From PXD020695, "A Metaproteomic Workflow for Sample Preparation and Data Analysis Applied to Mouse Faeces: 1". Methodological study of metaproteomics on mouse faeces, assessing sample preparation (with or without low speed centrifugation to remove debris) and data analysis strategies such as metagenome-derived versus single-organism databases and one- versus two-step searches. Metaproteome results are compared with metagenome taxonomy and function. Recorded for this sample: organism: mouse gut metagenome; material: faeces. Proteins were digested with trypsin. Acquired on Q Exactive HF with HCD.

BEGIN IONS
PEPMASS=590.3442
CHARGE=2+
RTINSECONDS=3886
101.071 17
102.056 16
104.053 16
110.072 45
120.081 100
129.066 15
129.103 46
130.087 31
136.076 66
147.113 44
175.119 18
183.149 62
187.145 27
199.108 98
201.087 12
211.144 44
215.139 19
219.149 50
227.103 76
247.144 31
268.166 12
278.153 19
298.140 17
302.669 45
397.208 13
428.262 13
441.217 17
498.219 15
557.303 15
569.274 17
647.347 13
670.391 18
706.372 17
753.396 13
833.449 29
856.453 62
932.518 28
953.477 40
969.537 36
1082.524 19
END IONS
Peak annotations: nothing assigned
Suggested sequence: not identified
Precursor neutral mass: 1178.674 Da